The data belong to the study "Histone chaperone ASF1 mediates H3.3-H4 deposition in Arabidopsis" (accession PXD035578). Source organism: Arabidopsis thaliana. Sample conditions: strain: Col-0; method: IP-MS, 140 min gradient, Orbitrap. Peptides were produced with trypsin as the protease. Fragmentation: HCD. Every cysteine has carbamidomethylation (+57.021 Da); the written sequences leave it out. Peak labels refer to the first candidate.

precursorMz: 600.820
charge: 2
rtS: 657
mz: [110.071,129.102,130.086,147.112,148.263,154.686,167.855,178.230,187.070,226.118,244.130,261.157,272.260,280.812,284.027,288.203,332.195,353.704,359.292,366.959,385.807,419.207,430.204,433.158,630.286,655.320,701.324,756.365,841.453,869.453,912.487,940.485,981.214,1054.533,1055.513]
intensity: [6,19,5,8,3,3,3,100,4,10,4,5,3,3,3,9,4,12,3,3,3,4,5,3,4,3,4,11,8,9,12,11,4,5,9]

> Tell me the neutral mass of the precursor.
It comes to 1199.625 Da, via (m/z − 1.00728) × 2.

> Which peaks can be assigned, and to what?
y1-H2O: 129.102
a9: 912.487
b9: 940.485
b7: 756.365
b8: 869.453
y1: 147.112
a8: 841.453
b10: 1054.533
b4: 430.204
y1-NH3: 130.086
y2: 261.157
y2-NH3: 244.130
y3: 332.195
b6: 655.320

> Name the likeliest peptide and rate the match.
SADRPQTLANK [0.99]

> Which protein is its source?
Is a member of the PF|00364 Biotin-requiring enzymes family (BLP1, Q8VZ68), residues 169 to 179 (other genes whose proteins hold it: 1).

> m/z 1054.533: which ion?
The ion at m/z 1054.533 is b10, corresponding to the first 10 residues (SADRPQTLAN), charge 1+.